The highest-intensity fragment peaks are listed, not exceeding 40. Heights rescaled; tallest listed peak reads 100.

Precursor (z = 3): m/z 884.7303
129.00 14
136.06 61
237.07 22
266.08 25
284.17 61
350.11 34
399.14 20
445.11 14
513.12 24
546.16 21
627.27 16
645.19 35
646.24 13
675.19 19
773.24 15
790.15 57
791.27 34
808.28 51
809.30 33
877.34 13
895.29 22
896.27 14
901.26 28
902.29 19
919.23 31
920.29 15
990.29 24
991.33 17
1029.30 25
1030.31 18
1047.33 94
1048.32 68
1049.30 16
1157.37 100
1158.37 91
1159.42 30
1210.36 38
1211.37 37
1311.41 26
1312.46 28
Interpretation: KSDNSLYSFDLATYGAEDEFDHK - 99%
Formula: C117H166N28O43
Precursor mass error: +1.0 ppm
Cleavages seen: 15 of 22
From protein: Argininosuccinate synthase (argG, Q117P0)
Order taken from the database: K1-N4, S5-L6, F9-D10, L11-A12, H22-K23
Identified fragments: 129.00 (y1-H2O); 136.06 (imm Y); 266.08 (y2-H2O); 284.17 (y2); 399.14 (y3); 445.11 (b4); 546.16 (y4); 645.19 (b6); 646.24 (b6 isotope); 675.19 (y5); 773.24 (y6-NH3); 790.15 (y6); 791.27 (y6 isotope); 808.28 (b7); 809.30 (b7 isotope); 877.34 (b8-H2O); 895.29 (b8); 896.27 (b8 isotope); 901.26 (y7-H2O); 902.29 (y7-H2O isotope); 919.23 (y7); 920.29 (y7 isotope); 990.29 (y8); 991.33 (y8 isotope); 1029.30 (y9-H2O); 1047.33 (y9); 1048.32 (y9 isotope); 1157.37 (b10); 1158.37 (b10 isotope); 1210.36 (y10); 1211.37 (y10 isotope); 1311.41 (y11)

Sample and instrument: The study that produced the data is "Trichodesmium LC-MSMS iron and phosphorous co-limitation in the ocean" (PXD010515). Sample source (organism): Trichodesmium erythraeum IMS101. The sample: strain: IMS101. Protease used: trypsin. For these measurements the instrument was Orbitrap Fusion. Fragment m/z values are accurate only to about 0.5.